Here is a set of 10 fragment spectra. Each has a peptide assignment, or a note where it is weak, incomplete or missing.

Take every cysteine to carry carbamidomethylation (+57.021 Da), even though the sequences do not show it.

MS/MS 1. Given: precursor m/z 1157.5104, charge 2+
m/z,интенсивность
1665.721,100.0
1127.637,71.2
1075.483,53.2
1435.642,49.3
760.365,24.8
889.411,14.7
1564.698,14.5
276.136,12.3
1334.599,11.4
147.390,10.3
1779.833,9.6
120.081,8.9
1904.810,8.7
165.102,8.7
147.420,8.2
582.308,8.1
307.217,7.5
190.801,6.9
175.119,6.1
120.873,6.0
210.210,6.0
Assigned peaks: 175.119 y1 +R | 760.365 y7 | 889.411 y8 +E | 1075.483 y9 +W | 1334.599 y11 +CV | 1435.642 y12 +T | 1564.698 y13 +E | 1665.721 y14 +T | 276.136 b2 +FQ | 1904.810 y17-H2O | 120.081 imm. F
Peptide candidates:
- FQDGSITETCVWEGEAQAER selected as M+1	high
Molecular formula: C97H145N27O37S
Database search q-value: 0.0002
Observed mass: 2313.006 Da (M+1 peak)

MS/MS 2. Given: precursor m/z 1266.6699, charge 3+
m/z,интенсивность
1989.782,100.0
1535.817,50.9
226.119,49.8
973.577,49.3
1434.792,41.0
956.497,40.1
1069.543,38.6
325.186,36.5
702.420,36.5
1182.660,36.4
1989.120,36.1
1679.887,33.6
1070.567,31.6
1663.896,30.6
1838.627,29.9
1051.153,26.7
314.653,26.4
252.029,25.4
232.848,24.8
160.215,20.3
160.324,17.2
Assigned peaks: 702.420 y6 | 973.577 y9 +TAV | 1434.792 y14 | 1535.817 y15 +T | 1663.896 y16 +Q | 956.497 b8 | 1182.660 b10 +LL
Peptide candidates:
- DMKPEEILLLAEGQELPQVQTSTSSVTAVVQQVTK selected as M+1	low
Observed mass: 3796.988 Da (M+1 peak)

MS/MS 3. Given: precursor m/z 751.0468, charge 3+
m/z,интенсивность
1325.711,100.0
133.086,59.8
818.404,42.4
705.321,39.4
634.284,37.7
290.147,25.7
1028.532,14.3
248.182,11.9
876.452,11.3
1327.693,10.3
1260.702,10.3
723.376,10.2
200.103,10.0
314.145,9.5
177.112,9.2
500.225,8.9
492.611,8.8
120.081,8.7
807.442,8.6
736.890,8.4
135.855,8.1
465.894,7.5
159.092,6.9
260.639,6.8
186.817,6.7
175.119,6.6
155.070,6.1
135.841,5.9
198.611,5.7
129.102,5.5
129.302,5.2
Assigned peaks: 175.119 y1 +R | 290.147 y2 +D | 634.284 y6 | 705.321 y7 +A | 818.404 y8 +I | 1028.532 y10 +PL | 1325.711 y13 +PSL | 876.452 y17 2+ | 200.103 b2 +[Carbamyl]-GV | 314.145 b3 +N | 500.225 b4 +W | 723.376 y14-NH3 2+ | 120.081 imm. F | 159.092 imm. W
Peptide candidates:
- [Carbamyl]-GVNWAAFHPSLPLIASAADDR	high
Molecular formula: C101H151N29O30
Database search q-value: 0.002
Observed mass: 2250.119 Da

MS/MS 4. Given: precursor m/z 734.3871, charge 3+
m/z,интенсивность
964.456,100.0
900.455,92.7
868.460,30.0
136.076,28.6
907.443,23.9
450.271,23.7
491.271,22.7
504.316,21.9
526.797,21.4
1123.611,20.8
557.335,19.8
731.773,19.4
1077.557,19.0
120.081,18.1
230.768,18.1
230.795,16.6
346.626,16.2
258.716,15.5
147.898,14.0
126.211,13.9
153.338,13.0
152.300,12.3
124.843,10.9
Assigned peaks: 907.443 y9 | 964.456 y10 +G | 1077.557 y11 +L | 868.460 b8 | 491.271 b9 2+ +L | 526.797 b10 2+ +A | 1123.611 b11 +A | 900.455 y10-CH4SO | 450.271 int. PPALA
Peptide candidates:
- MKTEIPPALAALGDGM[Oxidation]ITAGAR selected as M+1	high
Molecular formula: C94H162N26O30S2
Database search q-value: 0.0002
Observed mass: 2200.139 Da (M+1 peak)

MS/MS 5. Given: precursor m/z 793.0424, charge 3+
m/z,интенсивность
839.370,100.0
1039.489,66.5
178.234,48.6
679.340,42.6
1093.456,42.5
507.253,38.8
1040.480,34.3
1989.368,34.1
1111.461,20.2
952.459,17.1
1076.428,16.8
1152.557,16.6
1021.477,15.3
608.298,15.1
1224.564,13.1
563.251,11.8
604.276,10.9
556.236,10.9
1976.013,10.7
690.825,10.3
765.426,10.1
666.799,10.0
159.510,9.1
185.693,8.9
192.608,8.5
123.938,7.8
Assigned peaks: 507.253 y5 | 608.298 y6 +T | 679.340 y7 +A | 839.370 y8 +C | 952.459 y9 +L | 1039.489 y10 +S | 1152.557 y11 +I | 1111.461 b10 | 556.236 b10 2+ | 1224.564 b11 +I | 1021.477 y10-H2O | 1093.456 b10-H2O | 604.276 b11-NH3 2+
Peptide candidates:
- QTVHEQDDGTIISLCATGTSSR selected as M+1	high
Molecular formula: C95H158N30O39S
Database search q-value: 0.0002
Observed mass: 2376.105 Da (M+1 peak)

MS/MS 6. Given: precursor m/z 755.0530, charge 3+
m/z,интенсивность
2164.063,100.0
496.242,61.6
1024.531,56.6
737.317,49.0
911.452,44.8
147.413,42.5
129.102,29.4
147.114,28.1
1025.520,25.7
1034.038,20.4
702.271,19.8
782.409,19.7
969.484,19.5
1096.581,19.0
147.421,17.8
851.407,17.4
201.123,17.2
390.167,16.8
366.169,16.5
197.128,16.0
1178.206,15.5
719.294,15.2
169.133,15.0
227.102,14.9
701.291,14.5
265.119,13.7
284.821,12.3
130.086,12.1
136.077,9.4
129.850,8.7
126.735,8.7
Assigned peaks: 147.114 y1 +K | 496.242 y4 +N[Deamidated]AY | 782.409 y7 +SAK | 911.452 y8 +E | 1024.531 y9 +L | 969.484 y18 2+ | 2164.063 y20 +PE | 197.128 b2 +VP | 129.102 y1-H2O | 130.086 y1-NH3 | 1025.520 y19-NH3 2+ | 169.133 a2 | 227.102 int. PE | 136.077 imm. Y
Peptide candidates:
- VPEATKDELNAALESAKN[Deamidated]AYK	high
Molecular formula: C98H159N25O36
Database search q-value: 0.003
Observed mass: 2262.137 Da

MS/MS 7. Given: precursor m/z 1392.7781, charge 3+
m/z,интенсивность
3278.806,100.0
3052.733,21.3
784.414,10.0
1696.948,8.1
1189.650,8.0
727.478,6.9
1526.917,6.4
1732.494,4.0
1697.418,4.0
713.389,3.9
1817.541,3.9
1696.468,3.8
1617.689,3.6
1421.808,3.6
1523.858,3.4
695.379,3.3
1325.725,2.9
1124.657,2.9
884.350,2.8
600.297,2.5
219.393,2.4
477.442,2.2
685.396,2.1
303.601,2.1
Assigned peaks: 727.478 y7 | 1124.657 y10 +PNW | 3052.733 y28 | 3278.806 y30 +PE | 1696.468 y31 2+ +I | 600.297 b7 | 713.389 b8 +L | 784.414 b9 +A | 695.379 b8-H2O | 685.396 a8
Peptide candidates:
- ASLEAAGLAIPEPNPQAQLLRPPLPVHAAQPNWPLLAVSK selected as M+1	very low
- ASLEAAGLAIPEPNPQ[Deamidated]AQLLRPPLPVHAAQPNWPLLAVSK	very low
- ASLEAAGLAIPEPNPQAQ[Deamidated]LLRPPLPVHAAQPNWPLLAVSK	very low
- ASLEAAGLAIPEPNPQAQLLRPPLPVHAAQ[Deamidated]PNWPLLAVSK	very low
Either deamidation, or the instrument picked a heavier isotope.
Observed mass: 4175.312 Da (M+1 peak)

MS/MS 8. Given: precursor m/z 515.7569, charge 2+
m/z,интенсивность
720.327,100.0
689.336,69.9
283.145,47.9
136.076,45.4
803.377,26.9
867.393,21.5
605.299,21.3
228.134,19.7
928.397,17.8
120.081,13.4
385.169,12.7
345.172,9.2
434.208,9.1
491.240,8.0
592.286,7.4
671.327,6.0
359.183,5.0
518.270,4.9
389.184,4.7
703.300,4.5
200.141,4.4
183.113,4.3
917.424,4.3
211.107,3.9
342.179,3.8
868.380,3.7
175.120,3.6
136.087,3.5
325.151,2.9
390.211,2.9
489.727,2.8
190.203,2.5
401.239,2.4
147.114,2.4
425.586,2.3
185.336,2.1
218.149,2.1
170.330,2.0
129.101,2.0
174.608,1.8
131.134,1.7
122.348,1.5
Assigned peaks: 175.120 y1 +R | 434.208 y3 +GW[Oxidation] | 491.240 y4 +G | 592.286 y5 +T | 689.336 y6 +P | 345.172 y6 2+ | 803.377 y7 +N | 917.424 y8 +N | 228.134 b2 +LN | 342.179 b3 +N | 359.183 y2-H2O | 671.327 y6-H2O | 211.107 b2-NH3 | 325.151 b3-NH3 | 200.141 a2
Peptide candidates:
- LNNPTGGW[Oxidation]R	moderate
Observed mass: 1029.499 Da

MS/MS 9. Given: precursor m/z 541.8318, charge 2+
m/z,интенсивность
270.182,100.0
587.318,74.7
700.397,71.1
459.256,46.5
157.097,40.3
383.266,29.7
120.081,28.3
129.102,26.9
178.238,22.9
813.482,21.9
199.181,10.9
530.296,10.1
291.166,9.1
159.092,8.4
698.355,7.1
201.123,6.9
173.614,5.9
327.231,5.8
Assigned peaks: 291.166 y3 +SGK | 459.256 y5 +PA | 530.296 y6 +A | 587.318 y7 +G | 700.397 y8 +L | 813.482 y9 +I | 157.097 b1 +[Carbamyl]-I | 270.182 b2 +L | 383.266 b3 +I | 129.102 a1
Peptide candidates:
- [Carbamyl]-ILILGAPASGK	high
Molecular formula: C49H87N13O14
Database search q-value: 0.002
Observed mass: 1081.649 Da

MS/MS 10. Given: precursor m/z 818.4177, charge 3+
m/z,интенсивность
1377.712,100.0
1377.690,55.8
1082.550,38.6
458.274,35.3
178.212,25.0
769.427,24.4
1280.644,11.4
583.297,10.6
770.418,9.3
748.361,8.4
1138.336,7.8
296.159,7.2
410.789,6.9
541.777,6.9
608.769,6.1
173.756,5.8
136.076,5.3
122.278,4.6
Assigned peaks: 458.274 y4 | 769.427 y7 +PVD | 1082.550 y10 +PSE | 541.777 y10 2+ | 1280.644 y12 +PT | 1377.690 y13 +P | 748.361 b7 | 583.297 b6-H2O | 296.159 int. PPT
Peptide candidates:
- PTAMSLFTQVPPTPSEPVDVPSR	high
Molecular formula: C109H173N27O35S
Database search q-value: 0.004
Observed mass: 2452.231 Da

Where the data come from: The study covers Spodoptera frugiperda and Trichoplusia ni. Digestion was done with trypsin. Fragments with a clear isotope pattern were recalculated as singly charged ions.